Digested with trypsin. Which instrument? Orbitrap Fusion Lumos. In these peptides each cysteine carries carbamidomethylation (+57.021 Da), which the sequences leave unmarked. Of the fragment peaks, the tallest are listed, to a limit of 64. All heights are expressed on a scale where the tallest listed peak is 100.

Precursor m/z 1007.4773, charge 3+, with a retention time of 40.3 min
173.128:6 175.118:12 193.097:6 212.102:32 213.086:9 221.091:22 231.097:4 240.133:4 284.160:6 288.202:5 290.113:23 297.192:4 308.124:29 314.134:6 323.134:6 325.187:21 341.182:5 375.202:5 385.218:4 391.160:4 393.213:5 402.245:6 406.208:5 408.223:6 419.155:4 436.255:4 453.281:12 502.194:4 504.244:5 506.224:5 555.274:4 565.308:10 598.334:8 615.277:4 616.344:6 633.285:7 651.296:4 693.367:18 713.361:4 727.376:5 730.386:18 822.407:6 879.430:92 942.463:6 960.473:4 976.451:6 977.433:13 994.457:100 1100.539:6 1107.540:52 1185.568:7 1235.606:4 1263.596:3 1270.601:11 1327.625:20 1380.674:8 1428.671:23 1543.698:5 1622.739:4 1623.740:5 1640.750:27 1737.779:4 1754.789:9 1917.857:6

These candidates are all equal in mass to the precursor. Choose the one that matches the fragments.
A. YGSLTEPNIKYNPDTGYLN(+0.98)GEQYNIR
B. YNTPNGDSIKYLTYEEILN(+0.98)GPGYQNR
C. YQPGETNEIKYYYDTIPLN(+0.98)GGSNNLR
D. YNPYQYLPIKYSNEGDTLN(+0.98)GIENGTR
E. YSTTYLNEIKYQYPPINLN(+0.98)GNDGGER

A, that is, YGSLTEPNIKYNPDTGYLN(+0.98)GEQYNIR.

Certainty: 99%
Annotated peaks: y1 = 175.118, a2 = 193.097, internal-PN = 212.102, internal-PD = 213.086, b2 = 221.091, internal-TE = 231.097, y2 = 288.202, b3-18 = 290.113, b3 = 308.124, internal-PDT = 314.134, internal-PNI = 325.187, y3-17 = 385.218, y3 = 402.245, internal-KYN = 406.208, internal-PNIK = 453.281, b5-18 = 504.244, y4 = 565.308, internal-PNIKY = 616.344, b6-18 = 633.285, b6 = 651.296, y5 = 693.367, internal-PNIKYN = 730.386, y6 = 822.407, y7 = 879.430, y8-18 = 976.451, y8-17 = 977.433, y8 = 994.457, y9 = 1107.540, y20^2 = 1185.568, y10 = 1270.601, y11 = 1327.625, b12 = 1380.674, y12 = 1428.671, y13 = 1543.698, y14-18 = 1622.739, y14-18+i = 1623.740, y14 = 1640.750, y15-17 = 1737.779, y15 = 1754.789, y16 = 1917.857